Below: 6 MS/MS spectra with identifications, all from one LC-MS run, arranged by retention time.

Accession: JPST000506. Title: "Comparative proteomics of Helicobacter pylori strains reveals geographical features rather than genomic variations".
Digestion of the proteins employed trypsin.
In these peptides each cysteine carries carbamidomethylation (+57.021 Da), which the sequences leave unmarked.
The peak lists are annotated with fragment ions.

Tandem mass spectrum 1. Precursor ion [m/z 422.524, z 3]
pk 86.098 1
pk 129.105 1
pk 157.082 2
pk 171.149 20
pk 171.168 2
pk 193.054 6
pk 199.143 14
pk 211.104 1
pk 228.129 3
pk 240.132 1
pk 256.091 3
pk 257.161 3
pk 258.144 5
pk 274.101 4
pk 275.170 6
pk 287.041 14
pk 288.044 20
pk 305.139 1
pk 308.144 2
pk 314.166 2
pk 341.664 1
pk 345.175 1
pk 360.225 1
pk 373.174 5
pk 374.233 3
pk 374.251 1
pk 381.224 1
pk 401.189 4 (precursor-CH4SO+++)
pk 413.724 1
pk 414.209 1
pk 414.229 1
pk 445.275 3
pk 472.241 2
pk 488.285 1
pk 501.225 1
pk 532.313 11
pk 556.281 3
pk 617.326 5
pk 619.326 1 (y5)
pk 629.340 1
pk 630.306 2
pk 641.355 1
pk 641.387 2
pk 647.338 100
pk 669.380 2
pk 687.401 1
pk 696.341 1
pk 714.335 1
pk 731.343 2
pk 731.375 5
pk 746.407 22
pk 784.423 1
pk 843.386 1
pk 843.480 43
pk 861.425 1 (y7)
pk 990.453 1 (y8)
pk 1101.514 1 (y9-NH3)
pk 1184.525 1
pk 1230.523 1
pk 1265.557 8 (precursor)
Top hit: M[+15.9949]QENQTHSFK
Est. probability: 90%
Competing matches: none
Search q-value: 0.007
Probable second peptide in the scan: VVDSAVQK [z=2] - b2 199.143, y2 275.170, y4 445.275, b5 472.241, y5 532.313, y6 647.338, y7 746.407

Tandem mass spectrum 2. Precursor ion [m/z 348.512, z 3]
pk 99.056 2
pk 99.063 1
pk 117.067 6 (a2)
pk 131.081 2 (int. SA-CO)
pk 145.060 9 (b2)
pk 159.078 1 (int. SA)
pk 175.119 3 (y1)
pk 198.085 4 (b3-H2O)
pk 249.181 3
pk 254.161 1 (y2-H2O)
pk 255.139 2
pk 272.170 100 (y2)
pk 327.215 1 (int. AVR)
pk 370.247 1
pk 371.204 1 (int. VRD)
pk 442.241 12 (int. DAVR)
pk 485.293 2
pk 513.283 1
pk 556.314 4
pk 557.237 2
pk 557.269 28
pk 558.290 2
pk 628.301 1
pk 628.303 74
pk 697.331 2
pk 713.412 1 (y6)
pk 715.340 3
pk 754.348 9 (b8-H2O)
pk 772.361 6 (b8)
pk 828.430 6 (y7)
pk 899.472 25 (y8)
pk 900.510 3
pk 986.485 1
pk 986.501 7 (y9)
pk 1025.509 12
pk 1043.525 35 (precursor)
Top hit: GSADAVRDPR
Est. probability: 99%
Competing matches: none
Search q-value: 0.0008
Protein: Catalase (katA, P77872)
Species: Helicobacter pylori

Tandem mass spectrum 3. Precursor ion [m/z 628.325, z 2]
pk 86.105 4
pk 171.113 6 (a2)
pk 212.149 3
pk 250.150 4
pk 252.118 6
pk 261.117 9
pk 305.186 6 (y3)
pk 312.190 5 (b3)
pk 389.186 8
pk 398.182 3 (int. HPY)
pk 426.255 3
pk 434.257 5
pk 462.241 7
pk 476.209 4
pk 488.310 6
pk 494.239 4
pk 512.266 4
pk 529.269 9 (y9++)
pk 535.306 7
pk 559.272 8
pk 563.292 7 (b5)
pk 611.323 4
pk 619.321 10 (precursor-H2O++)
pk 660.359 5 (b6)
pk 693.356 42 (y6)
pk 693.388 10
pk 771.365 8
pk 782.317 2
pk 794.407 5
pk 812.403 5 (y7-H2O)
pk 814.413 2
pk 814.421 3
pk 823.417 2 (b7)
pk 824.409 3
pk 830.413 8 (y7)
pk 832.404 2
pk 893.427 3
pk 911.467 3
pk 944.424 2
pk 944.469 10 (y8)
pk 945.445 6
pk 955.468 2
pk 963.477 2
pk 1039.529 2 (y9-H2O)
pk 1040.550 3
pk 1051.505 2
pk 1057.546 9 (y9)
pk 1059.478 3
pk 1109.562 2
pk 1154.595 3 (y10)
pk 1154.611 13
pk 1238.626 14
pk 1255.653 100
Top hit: TPINHPYQSAK
Est. probability: 99%
Competing matches: none
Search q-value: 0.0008
Protein: Phenylalanine--tRNA ligase beta subunit (pheT, P56145)
Species: Helicobacter pylori

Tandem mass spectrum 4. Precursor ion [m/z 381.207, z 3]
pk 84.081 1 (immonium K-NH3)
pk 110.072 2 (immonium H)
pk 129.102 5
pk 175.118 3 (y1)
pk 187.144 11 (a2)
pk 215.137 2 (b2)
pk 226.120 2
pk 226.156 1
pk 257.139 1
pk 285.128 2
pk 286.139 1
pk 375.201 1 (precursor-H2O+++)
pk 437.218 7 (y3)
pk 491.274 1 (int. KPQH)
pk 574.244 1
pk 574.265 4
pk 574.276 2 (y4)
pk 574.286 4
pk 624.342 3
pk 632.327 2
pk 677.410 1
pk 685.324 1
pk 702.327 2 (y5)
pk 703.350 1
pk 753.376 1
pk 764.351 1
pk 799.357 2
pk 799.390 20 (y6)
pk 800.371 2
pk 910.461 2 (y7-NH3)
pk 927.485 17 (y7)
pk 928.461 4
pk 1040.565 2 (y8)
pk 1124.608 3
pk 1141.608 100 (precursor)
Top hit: TLKPQHFDR
Est. probability: 99%
Competing matches: none
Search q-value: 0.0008
Protein: Triosephosphate isomerase (tpiA, P56076)
Species: Helicobacter pylori

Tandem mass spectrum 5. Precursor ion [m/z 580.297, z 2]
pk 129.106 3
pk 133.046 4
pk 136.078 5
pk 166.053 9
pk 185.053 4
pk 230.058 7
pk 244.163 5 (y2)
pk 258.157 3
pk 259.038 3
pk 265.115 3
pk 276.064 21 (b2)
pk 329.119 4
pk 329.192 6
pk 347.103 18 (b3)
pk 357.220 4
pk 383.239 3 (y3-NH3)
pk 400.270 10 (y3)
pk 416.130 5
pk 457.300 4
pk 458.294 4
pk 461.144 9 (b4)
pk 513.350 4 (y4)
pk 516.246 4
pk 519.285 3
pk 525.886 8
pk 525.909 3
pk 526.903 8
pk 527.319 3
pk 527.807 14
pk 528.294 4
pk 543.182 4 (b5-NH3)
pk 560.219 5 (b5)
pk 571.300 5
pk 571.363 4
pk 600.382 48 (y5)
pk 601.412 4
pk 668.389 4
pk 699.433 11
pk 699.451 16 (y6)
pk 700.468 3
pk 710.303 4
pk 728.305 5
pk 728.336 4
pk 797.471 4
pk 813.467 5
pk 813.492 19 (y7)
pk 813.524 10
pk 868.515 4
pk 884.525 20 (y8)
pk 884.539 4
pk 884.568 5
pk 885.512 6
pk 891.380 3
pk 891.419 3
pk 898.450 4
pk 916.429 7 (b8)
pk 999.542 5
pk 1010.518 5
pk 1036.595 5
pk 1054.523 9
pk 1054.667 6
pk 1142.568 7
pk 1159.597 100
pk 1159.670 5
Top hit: CDANVSIRPK
Est. probability: 99%
Competing matches: none
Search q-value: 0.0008
Protein: Aspartyl/glutamyl-tRNA(Asn/Gln) amidotransferase subunit B (gatB, O25372)
Species: Helicobacter pylori

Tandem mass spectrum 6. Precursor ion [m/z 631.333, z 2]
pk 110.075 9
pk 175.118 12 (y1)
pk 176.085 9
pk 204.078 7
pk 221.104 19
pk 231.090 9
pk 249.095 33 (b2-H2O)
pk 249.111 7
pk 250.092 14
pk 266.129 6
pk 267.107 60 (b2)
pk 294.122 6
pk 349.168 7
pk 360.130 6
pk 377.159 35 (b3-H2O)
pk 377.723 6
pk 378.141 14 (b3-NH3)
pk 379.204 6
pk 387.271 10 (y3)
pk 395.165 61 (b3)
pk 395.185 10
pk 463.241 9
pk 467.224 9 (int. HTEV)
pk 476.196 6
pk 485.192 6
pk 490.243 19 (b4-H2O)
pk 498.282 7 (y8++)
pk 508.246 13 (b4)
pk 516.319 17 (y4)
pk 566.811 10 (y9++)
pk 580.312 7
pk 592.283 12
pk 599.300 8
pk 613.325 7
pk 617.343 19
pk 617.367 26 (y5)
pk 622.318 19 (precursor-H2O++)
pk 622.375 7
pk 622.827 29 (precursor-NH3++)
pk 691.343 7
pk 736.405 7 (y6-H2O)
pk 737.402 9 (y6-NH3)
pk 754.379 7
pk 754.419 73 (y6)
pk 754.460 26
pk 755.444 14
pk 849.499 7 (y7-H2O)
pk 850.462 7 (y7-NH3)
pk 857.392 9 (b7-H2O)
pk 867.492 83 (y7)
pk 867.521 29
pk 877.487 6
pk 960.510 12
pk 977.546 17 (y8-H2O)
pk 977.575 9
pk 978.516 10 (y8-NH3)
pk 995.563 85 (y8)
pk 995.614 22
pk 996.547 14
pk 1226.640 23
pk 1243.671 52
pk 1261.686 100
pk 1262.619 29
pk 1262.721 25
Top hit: EHQIHTEVLR
Est. probability: 99%
Competing matches: none
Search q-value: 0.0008
Protein: S-adenosylmethionine:tRNA ribosyltransferase-isomerase (queA, O25702)
Species: Helicobacter pylori